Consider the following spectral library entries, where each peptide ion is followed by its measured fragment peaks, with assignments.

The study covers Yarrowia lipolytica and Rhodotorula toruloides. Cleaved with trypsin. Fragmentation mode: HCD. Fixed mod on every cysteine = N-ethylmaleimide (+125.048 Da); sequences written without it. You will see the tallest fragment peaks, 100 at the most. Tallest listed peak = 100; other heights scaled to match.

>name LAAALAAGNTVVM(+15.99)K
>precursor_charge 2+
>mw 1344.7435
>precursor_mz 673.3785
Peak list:
Masse 122.457, Int. 4
Masse 129.101, Int. 5 y(1)-18
Masse 147.112, Int. 6 y(1)
Masse 147.276, Int. 5
Masse 157.049, Int. 4
Masse 157.133, Int. 7 a(2)
Masse 178.316, Int. 17
Masse 185.128, Int. 27 b(2)
Masse 185.164, Int. 36
Masse 192.964, Int. 4
Masse 213.159, Int. 15
Masse 214.118, Int. 13 internal AAA
Masse 256.165, Int. 52 b(3)
Masse 282.182, Int. 6
Masse 294.149, Int. 18 y(2)
Masse 298.213, Int. 6
Masse 299.207, Int. 18 a(4)
Masse 303.213, Int. 11
Masse 327.203, Int. 58 b(4)
Masse 369.251, Int. 14
Masse 370.242, Int. 6
Masse 393.216, Int. 19 y(3)
Masse 395.266, Int. 13
Masse 398.241, Int. 31
Masse 402.282, Int. 10
Masse 412.292, Int. 20 a(5)
Masse 440.288, Int. 21 b(5)
Masse 441.279, Int. 6
Masse 466.298, Int. 9
Masse 469.277, Int. 20
Masse 483.331, Int. 6 a(6)
Masse 510.281, Int. 9 y(10)^2
Masse 511.324, Int. 20 b(6)
Masse 566.812, Int. 42
Masse 614.439, Int. 13
Masse 623.354, Int. 29
Masse 700.398, Int. 13 y(7)-64
Masse 707.375, Int. 9 y(6)
Masse 764.399, Int. 62 y(7)
Masse 771.439, Int. 16 y(8)-64
Masse 832.511, Int. 20
Masse 835.436, Int. 74 y(8)
Masse 842.470, Int. 29 y(9)-64
Masse 889.434, Int. 7 y(9)-17
Masse 906.476, Int. 100 y(9)
Masse 947.541, Int. 30
Masse 955.555, Int. 7 y(10)-64
Masse 1019.563, Int. 45 y(10)
Masse 1075.612, Int. 6
Masse 1090.603, Int. 19 y(11)
Masse 1132.620, Int. 59
Masse 1161.628, Int. 13 y(12)
Masse 1245.703, Int. 8
//
Confidence: almost certain, 99%

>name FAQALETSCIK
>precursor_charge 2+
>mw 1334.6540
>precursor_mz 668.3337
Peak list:
Masse 110.071, Int. 4
Masse 112.272, Int. 5
Masse 120.072, Int. 5
Masse 120.080, Int. 66 Imm-F
Masse 127.363, Int. 5
Masse 129.064, Int. 5
Masse 136.075, Int. 23
Masse 138.622, Int. 5
Masse 143.478, Int. 5
Masse 147.112, Int. 13 y(1)
Masse 172.109, Int. 7 internal AQ-28
Masse 175.118, Int. 7
Masse 177.661, Int. 5
Masse 178.318, Int. 14
Masse 189.116, Int. 7
Masse 191.117, Int. 41 a(2)
Masse 200.102, Int. 20 internal AQ
Masse 201.068, Int. 7
Masse 217.461, Int. 7
Masse 219.112, Int. 42 b(2)
Masse 224.145, Int. 5
Masse 261.123, Int. 9
Masse 268.131, Int. 11
Masse 271.140, Int. 8 internal AQA
Masse 279.094, Int. 11
Masse 347.170, Int. 34 b(3)
Masse 398.976, Int. 7
Masse 418.207, Int. 18 b(4)
Masse 428.972, Int. 7
Masse 455.191, Int. 8
Masse 508.588, Int. 12
Masse 550.276, Int. 59 y(9)-18^2
Masse 555.280, Int. 21
Masse 569.954, Int. 7
Masse 575.287, Int. 20 y(4)
Masse 575.953, Int. 26
Masse 590.800, Int. 14
Masse 659.830, Int. 18
Masse 665.356, Int. 9
Masse 672.339, Int. 10
Masse 676.333, Int. 39 y(5)
Masse 720.859, Int. 53
Masse 762.368, Int. 8
Masse 787.356, Int. 11 y(6)-18
Masse 805.373, Int. 67 y(6)
Masse 863.421, Int. 16
Masse 899.427, Int. 9
Masse 915.383, Int. 9
Masse 918.459, Int. 81 y(7)
Masse 971.489, Int. 7 y(8)-18
Masse 989.496, Int. 100 y(8)
Masse 1095.515, Int. 9
Masse 1100.524, Int. 29 y(9)-17
Masse 1101.546, Int. 11
Masse 1109.552, Int. 32
Masse 1117.558, Int. 37 y(9)
Masse 1188.583, Int. 10 y(10)
//
Confidence: almost certain, 99%

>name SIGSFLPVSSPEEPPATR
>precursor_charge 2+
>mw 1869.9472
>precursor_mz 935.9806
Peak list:
Masse 120.080, Int. 2 Imm-F
Masse 136.075, Int. 2
Masse 140.732, Int. 3
Masse 140.746, Int. 1
Masse 169.133, Int. 2 internal PV-28
Masse 173.128, Int. 2 a(2)
Masse 175.119, Int. 1 y(1)
Masse 178.320, Int. 3
Masse 197.128, Int. 1 internal PV
Masse 201.123, Int. 2 b(2)
Masse 240.134, Int. 1 b(3)-18
Masse 258.145, Int. 1 b(3)
Masse 274.118, Int. 3 internal GSF-18
Masse 292.129, Int. 2 internal GSF
Masse 293.113, Int. 1
Masse 309.154, Int. 2
Masse 327.166, Int. 2 b(4)-18
Masse 330.182, Int. 1 internal SFL-18
Masse 348.190, Int. 1 internal SFL
Masse 350.135, Int. 1
Masse 361.151, Int. 2
Masse 377.218, Int. 1
Masse 405.213, Int. 2 internal IGSF
Masse 429.212, Int. 1
Masse 439.197, Int. 1
Masse 444.256, Int. 1 y(4)
Masse 446.239, Int. 3
Masse 456.225, Int. 8
Masse 457.209, Int. 2
Masse 464.251, Int. 2 a(5)
Masse 474.235, Int. 12 b(5)-18
Masse 492.246, Int. 4 b(5)
Masse 524.287, Int. 1 y(5)-17
Masse 541.310, Int. 20 y(5)
Masse 542.301, Int. 2
Masse 559.323, Int. 3
Masse 569.308, Int. 3
Masse 577.336, Int. 5 a(6)
Masse 587.320, Int. 9 b(6)-18
Masse 605.330, Int. 4 b(6)
Masse 633.820, Int. 11 y(12)^2
Masse 670.354, Int. 2 y(6)
Masse 690.363, Int. 5 y(13)^2
Masse 726.332, Int. 2
Masse 801.452, Int. 1 b(8)
Masse 896.448, Int. 15 y(8)
Masse 926.977, Int. 1 precursor-18^2
Masse 975.519, Int. 1 b(10)
Masse 983.481, Int. 9 y(9)
Masse 1063.545, Int. 1
Masse 1064.051, Int. 4
Masse 1070.513, Int. 13 y(10)
Masse 1169.590, Int. 5 y(11)
Masse 1170.626, Int. 2
Masse 1171.644, Int. 1
Masse 1179.101, Int. 1
Masse 1248.629, Int. 2 y(12)-18
Masse 1257.169, Int. 1
Masse 1257.634, Int. 1
Masse 1266.634, Int. 100 y(12)
Masse 1330.645, Int. 1 b(13)
Masse 1379.717, Int. 9 y(13)
Masse 1526.796, Int. 2 y(14)
//
Confidence: almost certain, 99%

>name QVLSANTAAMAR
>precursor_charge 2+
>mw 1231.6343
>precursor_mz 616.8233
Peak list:
Masse 110.071, Int. 3
Masse 111.721, Int. 3
Masse 111.728, Int. 2
Masse 120.080, Int. 1
Masse 129.102, Int. 2
Masse 130.085, Int. 2
Masse 131.081, Int. 2
Masse 136.075, Int. 4
Masse 143.116, Int. 2
Masse 144.919, Int. 1
Masse 148.224, Int. 13
Masse 155.117, Int. 4
Masse 156.076, Int. 6
Masse 173.127, Int. 4 internal LS-28
Masse 175.118, Int. 7 y(1)
Masse 178.323, Int. 5
Masse 182.128, Int. 14
Masse 183.112, Int. 19 internal LS-18
Masse 183.151, Int. 2
Masse 197.404, Int. 2
Masse 200.138, Int. 38 a(2)
Masse 201.122, Int. 5 internal LS
Masse 210.122, Int. 19 b(2)-18
Masse 211.106, Int. 3 b(2)-17
Masse 213.159, Int. 2 internal VL
Masse 217.081, Int. 2
Masse 226.119, Int. 2
Masse 228.110, Int. 2
Masse 228.133, Int. 24 b(2)
Masse 246.156, Int. 3 y(2)
Masse 255.145, Int. 2
Masse 274.186, Int. 2
Masse 296.196, Int. 2
Masse 323.207, Int. 7 b(3)-18
Masse 324.191, Int. 7 b(3)-17
Masse 332.251, Int. 2
Masse 341.217, Int. 10 b(3)
Masse 377.196, Int. 4 y(3)
Masse 393.211, Int. 10
Masse 394.195, Int. 3 y(8)-18^2
Masse 410.235, Int. 2 b(4)-18
Masse 411.220, Int. 5 b(4)-17
Masse 437.713, Int. 3 y(9)-18^2
Masse 448.233, Int. 11 y(4)
Masse 464.252, Int. 4
Masse 517.272, Int. 3
Masse 519.269, Int. 12 y(5)
Masse 534.724, Int. 4
Masse 571.094, Int. 3
Masse 594.974, Int. 3
Masse 598.331, Int. 3
Masse 598.813, Int. 6
Masse 599.308, Int. 7
Masse 607.818, Int. 87 precursor-18^2
Masse 608.311, Int. 5 precursor-17^2
Masse 620.318, Int. 14 y(6)
Masse 717.334, Int. 6 y(7)-17
Masse 734.359, Int. 33 y(7)
Masse 788.370, Int. 3 y(8)-17
Masse 795.372, Int. 3
Masse 805.395, Int. 31 y(8)
Masse 875.413, Int. 4
Masse 892.428, Int. 73 y(9)
Masse 971.377, Int. 3
Masse 1005.512, Int. 100 y(10)
Masse 1015.451, Int. 3
//
Confidence: almost certain, 99%

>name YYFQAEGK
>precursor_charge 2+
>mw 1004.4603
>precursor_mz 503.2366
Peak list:
Masse 110.071, Int. 2
Masse 119.049, Int. 1
Masse 120.080, Int. 6 Imm-F
Masse 129.102, Int. 4 y(1)-18
Masse 130.086, Int. 1 y(1)-17
Masse 136.075, Int. 83 Imm-Y
Masse 136.086, Int. 1
Masse 147.112, Int. 3 y(1)
Masse 165.102, Int. 1
Masse 175.118, Int. 1
Masse 178.315, Int. 1
Masse 185.164, Int. 2
Masse 186.123, Int. 2 y(2)-18
Masse 204.134, Int. 9 y(2)
Masse 224.139, Int. 1
Masse 276.134, Int. 7 internal FQ
Masse 283.144, Int. 1 internal YF-28
Masse 299.139, Int. 80 a(2)
Masse 301.665, Int. 1
Masse 311.138, Int. 2 internal YF
Masse 315.165, Int. 3 y(3)-18
Masse 327.134, Int. 16 b(2)
Masse 333.177, Int. 6 y(3)
Masse 340.174, Int. 2 y(6)^2
Masse 347.171, Int. 3 internal FQA
Masse 404.214, Int. 17 y(4)
Masse 406.205, Int. 4
Masse 421.704, Int. 1 y(7)^2
Masse 439.199, Int. 1 internal YFQ
Masse 448.221, Int. 1
Masse 474.206, Int. 1 b(3)
Masse 476.214, Int. 4 internal FQAE
Masse 480.723, Int. 1
Masse 494.724, Int. 3 precursor-17^2
Masse 505.268, Int. 2
Masse 510.228, Int. 1
Masse 514.261, Int. 4 y(5)-18
Masse 515.246, Int. 6 y(5)-17
Masse 532.273, Int. 13 y(5)
Masse 644.301, Int. 3
Masse 661.331, Int. 2 y(6)-18
Masse 679.341, Int. 100 y(6)
Masse 706.297, Int. 1
Masse 753.381, Int. 1
Masse 842.403, Int. 31 y(7)
Masse 889.403, Int. 1
Masse 905.362, Int. 1
//
Confidence: almost certain, 99%

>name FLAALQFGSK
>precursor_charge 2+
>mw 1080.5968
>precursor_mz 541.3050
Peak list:
Masse 110.070, Int. 3
Masse 120.080, Int. 44 Imm-F
Masse 120.090, Int. 1
Masse 124.380, Int. 2
Masse 129.101, Int. 2 y(1)-18
Masse 136.075, Int. 3
Masse 143.118, Int. 2
Masse 166.085, Int. 6
Masse 178.313, Int. 8
Masse 183.111, Int. 2
Masse 185.127, Int. 2 internal LA
Masse 189.087, Int. 2
Masse 190.765, Int. 2
Masse 199.180, Int. 3
Masse 200.102, Int. 5
Masse 201.122, Int. 7
Masse 204.134, Int. 3
Masse 206.392, Int. 2
Masse 229.117, Int. 32
Masse 233.164, Int. 55 a(2)
Masse 249.123, Int. 7
Masse 261.159, Int. 27 b(2)
Masse 265.154, Int. 27
Masse 277.117, Int. 47
Masse 291.166, Int. 4 y(3)
Masse 313.154, Int. 60
Masse 313.191, Int. 3
Masse 332.197, Int. 7 b(3)
Masse 355.197, Int. 3
Masse 376.186, Int. 24
Masse 379.209, Int. 3
Masse 403.234, Int. 3 b(4)
Masse 428.215, Int. 4
Masse 438.234, Int. 7 y(4)
Masse 505.962, Int. 3
Masse 525.260, Int. 4
Masse 566.293, Int. 6 y(5)
Masse 568.330, Int. 3
Masse 574.876, Int. 3
Masse 582.337, Int. 16
Masse 638.353, Int. 13
Masse 672.400, Int. 3
Masse 679.377, Int. 15 y(6)
Masse 695.417, Int. 13
Masse 709.385, Int. 7
Masse 750.414, Int. 22 y(7)
Masse 766.457, Int. 14
Masse 821.451, Int. 100 y(8)
Masse 837.451, Int. 2
Masse 908.489, Int. 3
Masse 934.539, Int. 7 y(9)
Masse 1045.930, Int. 3
//
Confidence: almost certain, 99%